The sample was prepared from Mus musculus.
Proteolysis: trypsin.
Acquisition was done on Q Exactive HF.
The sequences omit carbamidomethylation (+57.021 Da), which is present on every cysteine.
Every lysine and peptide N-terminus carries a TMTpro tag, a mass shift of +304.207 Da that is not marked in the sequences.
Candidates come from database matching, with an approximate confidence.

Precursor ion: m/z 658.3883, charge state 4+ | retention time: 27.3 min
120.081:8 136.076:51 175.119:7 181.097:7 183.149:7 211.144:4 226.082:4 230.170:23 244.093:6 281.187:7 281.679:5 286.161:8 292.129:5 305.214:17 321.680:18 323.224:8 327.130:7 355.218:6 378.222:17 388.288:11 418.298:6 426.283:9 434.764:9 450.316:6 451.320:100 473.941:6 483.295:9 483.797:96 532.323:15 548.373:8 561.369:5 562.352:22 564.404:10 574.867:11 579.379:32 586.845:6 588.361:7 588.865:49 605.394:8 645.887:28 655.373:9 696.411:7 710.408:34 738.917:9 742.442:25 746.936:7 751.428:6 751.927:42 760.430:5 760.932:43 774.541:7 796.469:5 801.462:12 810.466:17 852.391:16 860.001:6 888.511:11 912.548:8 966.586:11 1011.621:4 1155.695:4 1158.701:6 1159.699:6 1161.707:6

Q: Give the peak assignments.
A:
immonium Y: 136.076
int. PL-28: 183.149
int. PL: 211.144
int. NE-18: 226.082
int. NE: 244.093
y2-17^2: 281.679
int. YQ: 292.129
intact tag: 305.214
b2^2: 426.283
y1: 451.320
b3^2: 483.797
b4^2: 532.323
y2-18: 561.369
y2-17: 562.352
y2: 579.379
b5^2: 588.865
b6^2: 645.887
b7^2: 710.408
y3: 742.442
b8-18^2: 751.927
b8^2: 760.932
b9-18^2: 801.462
b9^2: 810.466
b10^2: 860.001
b11^2: 888.511
y5: 912.548
b3: 966.586
y6: 1011.621
b5-17: 1159.699

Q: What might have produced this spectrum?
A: NKDPLNETVVGLYQK, high

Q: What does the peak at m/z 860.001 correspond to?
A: m/z 860.001: b10^2, the first 10 residues (NKDPLNETVV), charge 2+.